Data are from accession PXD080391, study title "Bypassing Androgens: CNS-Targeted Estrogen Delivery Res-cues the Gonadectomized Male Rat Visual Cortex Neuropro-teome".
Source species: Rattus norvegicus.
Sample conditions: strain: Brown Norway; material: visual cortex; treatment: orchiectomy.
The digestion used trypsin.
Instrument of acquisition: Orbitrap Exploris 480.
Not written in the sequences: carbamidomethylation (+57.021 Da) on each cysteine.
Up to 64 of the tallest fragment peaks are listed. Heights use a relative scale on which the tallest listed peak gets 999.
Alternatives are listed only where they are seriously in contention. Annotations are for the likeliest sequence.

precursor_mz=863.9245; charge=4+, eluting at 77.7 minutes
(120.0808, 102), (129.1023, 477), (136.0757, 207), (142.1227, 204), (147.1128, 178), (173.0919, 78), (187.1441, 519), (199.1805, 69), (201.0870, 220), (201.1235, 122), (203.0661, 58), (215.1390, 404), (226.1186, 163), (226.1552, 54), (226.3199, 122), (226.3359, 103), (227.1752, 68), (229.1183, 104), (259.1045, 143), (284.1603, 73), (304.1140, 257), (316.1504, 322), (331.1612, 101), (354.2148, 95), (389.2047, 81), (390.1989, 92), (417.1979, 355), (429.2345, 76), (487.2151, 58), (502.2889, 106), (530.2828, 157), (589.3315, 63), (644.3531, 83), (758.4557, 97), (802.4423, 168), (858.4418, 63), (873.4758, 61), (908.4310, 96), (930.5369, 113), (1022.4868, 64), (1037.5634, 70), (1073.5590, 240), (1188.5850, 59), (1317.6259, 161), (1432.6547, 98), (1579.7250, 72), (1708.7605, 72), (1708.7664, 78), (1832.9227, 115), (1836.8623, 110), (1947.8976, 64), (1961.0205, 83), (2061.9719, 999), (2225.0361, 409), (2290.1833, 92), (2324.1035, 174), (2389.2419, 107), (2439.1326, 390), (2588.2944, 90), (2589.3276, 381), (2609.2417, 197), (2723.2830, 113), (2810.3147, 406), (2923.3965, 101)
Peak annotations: imm. F = 120.0808, y1-H2O = 129.1023, imm. Y = 136.0757, y1 = 147.1128, internal-AE-CO = 173.0919, a2 = 187.1441, internal-LL-CO = 199.1805, internal-AE = 201.0870, internal-LS = 201.1235, internal-SD = 203.0661, b2 = 215.1390, internal-PQ = 226.1186, internal-LL = 227.1752, internal-DL = 229.1183, internal-SNG = 259.1045, b3-H2O = 284.1603, internal-TSD = 304.1140, internal-SDL = 316.1504, internal-PQK = 354.2148, a4 = 389.2047, y3 = 390.1989, b4 = 417.1979, internal-SDLL = 429.2345, a5 = 502.2889, b5 = 530.2828, y6 = 758.4557, y7 = 873.4758, y23+++ = 908.4310, y17-H2O++ = 1022.4868, y9 = 1073.5590, y10 = 1188.5850, y11 = 1317.6259, y12 = 1432.6547, y13 = 1579.7250, y14 = 1708.7664, y15 = 1836.8623, y16-NH3 = 1947.8976, y17 = 2061.9719, y18 = 2225.0361, y19 = 2324.1035, y20 = 2439.1326, y22 = 2609.2417, y23 = 2723.2830, y24 = 2810.3147, y25 = 2923.3965
What it could be:
  ITSDLLSNGIDVYPQKEFDEDAEDRLVNEK (prob. 99%)
Elemental formula: C149H234N38O56 | Monoisotopic mass: 3451.6631 Da | Error: +1.7 ppm | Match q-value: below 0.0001 | Order not shown by the fragments: I1-T2, S3-D4, G9-I10, P14-Q15, A22-E23, R25-V27, N28-E29